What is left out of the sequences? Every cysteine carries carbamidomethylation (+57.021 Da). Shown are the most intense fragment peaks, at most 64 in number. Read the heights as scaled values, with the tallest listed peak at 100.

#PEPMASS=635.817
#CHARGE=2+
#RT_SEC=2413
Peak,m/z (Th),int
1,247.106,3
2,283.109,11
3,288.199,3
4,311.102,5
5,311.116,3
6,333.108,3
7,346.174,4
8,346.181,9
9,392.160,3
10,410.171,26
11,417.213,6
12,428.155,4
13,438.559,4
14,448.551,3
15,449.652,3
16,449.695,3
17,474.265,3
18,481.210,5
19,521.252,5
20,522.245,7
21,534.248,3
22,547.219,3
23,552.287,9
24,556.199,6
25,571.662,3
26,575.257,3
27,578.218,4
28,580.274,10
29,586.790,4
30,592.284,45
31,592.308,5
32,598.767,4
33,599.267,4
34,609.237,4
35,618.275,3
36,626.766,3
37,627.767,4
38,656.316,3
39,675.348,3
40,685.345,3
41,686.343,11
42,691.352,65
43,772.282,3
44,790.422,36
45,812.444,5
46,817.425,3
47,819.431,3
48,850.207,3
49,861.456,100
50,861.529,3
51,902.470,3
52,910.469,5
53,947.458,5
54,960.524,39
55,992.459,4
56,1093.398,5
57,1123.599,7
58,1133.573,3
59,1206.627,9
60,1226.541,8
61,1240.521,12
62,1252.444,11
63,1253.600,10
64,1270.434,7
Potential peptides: {"M[Oxidation]YVAVVAGTGMR": "very high"}
Modified residues: oxidation on M1
Explained intensity: 65%
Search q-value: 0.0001
Neutral mass: 1269.619 Da
Stretches of unproven order: G8-R12
Peak assignments: {"247.106": "b2-CH4SO", "283.109": "a2", "311.102": "b2", "346.174": "b3-CH4SO", "346.181": "y7 2+", "392.160": "b3-H2O", "410.171": "b3", "417.213": "b4-CH4SO", "481.210": "b4", "521.252": "y5", "575.257": "y6-NH3", "580.274": "b5", "592.284": "y6", "691.352": "y7", "790.422": "y8", "861.456": "y9", "947.458": "b10-H2O", "960.524": "y10", "1123.599": "y11"}

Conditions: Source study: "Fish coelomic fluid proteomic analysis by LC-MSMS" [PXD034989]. For digestion, trypsin was used. Spectrometer: timsTOF Pro.